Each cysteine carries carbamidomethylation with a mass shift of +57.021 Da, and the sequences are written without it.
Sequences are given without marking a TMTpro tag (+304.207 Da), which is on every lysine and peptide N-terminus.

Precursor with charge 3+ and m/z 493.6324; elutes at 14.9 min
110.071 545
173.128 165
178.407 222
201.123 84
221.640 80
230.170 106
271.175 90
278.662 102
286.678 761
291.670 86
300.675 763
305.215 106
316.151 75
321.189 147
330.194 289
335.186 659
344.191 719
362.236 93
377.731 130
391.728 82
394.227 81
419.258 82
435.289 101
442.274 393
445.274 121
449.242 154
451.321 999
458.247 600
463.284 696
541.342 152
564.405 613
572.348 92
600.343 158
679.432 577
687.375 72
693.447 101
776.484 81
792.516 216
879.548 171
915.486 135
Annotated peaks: 451.321 (y1) | 564.405 (y2) | 679.432 (y3) | 792.516 (y4) | 879.548 (y5) | 362.236 (b1) | 463.284 (b2) | 600.343 (b3) | 300.675 (b3++) | 687.375 (b4) | 344.191 (b4++) | 915.486 (b6) | 458.247 (b6++) | 445.274 (b2-H2O) | 291.670 (b3-H2O++) | 335.186 (b4-H2O++) | 391.728 (b5-H2O++) | 449.242 (b6-H2O++) | 435.289 (a2) | 572.348 (a3) | 173.128 (int SL-CO) | 201.123 (int SL) | 316.151 (int SLD) | 110.071 (immonium H) | 305.215 (tag ion)
Proposed peptide: GTHSLDIK - high, 99%
PTMs: only the fixed ones
Formula: C53[13C]14H113N13[15N]4O19
Calculated monoisotopic mass: 1477.8750 Da
Matched intensity: 74%
Source protein: Nuclear prelamin A recognition factor (NARF, Q9UHQ1)
Residues: 448-455
Observed mass: 1477.875 Da

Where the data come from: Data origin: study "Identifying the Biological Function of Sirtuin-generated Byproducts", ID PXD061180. In terms of species, the sample is from Homo sapiens. The digest was prepared with trypsin. Instrument and fragmentation method: Orbitrap Fusion Lumos, HCD.